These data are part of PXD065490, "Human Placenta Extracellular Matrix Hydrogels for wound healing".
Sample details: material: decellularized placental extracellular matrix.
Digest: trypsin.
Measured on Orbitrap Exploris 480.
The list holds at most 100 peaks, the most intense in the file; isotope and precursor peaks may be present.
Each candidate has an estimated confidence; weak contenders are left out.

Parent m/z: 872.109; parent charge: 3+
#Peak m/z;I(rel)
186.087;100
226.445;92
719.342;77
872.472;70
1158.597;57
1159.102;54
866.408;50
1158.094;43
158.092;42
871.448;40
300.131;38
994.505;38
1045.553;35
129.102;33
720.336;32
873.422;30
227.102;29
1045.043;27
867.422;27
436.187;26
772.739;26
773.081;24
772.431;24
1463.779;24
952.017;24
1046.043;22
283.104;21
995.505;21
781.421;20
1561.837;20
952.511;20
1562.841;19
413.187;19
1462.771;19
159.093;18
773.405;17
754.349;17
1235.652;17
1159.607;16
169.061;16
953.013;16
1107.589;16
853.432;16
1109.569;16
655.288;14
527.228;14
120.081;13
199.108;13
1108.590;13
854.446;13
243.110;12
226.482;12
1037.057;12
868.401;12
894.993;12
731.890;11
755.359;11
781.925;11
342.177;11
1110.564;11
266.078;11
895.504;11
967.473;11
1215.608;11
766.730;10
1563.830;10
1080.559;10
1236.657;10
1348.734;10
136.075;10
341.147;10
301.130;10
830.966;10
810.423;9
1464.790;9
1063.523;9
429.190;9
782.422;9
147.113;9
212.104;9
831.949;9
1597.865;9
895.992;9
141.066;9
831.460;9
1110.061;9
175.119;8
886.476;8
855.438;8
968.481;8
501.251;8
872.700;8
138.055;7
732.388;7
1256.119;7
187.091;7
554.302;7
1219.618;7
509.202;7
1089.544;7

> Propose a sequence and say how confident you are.
NANPEWNQVVNLQIKFPSVC[Carbamidomethyl]EK (0.99)

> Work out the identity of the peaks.
186.087	b2
719.342	y6
1158.597	y19^2 isotope
1159.102	y19^2 2nd isotope
866.408	y7
1158.094	y19^2
158.092	a2
300.131	b3
994.505	y8
1045.553	y17^2 isotope
129.102	y1-H2O
227.102	internal PE
1045.043	y17^2
436.187	y3
772.431	y13-H2O^2
1463.779	y12 isotope
952.017	y16^2
283.104	b3-NH3
995.505	y8 isotope
781.421	y13^2
1561.837	y13
952.511	y16^2 isotope
1562.841	y13 isotope
1462.771	y12
159.093	imm(W)
754.349	internal PEWNQV
1235.652	y10
1159.607	y19^2 3rd isotope
169.061	b2-NH3
953.013	y16^2 2nd isotope
1107.589	y9
1109.569	y18^2
655.288	internal PEWNQ
527.228	internal NPEW
120.081	imm(F)
199.108	internal PE-CO
1108.590	y9 isotope
243.110	internal NQ
894.993	y15^2
731.890	y12^2
755.359	internal PEWNQV isotope
781.925	y13^2 isotope
342.177	internal NQV
1110.564	y18^2 2nd isotope
1236.657	y10 isotope
1348.734	y11
341.147	internal NPE
301.130	internal WN
830.966	y14^2
1464.790	y12 2nd isotope
429.190	internal WNQ
782.422	y13^2 2nd isotope
147.113	y1
212.104	internal NP
831.460	y14^2 isotope
1110.061	y18^2 isotope
886.476	y15-NH3^2
732.388	y12^2 isotope
187.091	b2 isotope
554.302	y9^2
509.202	b5-NH3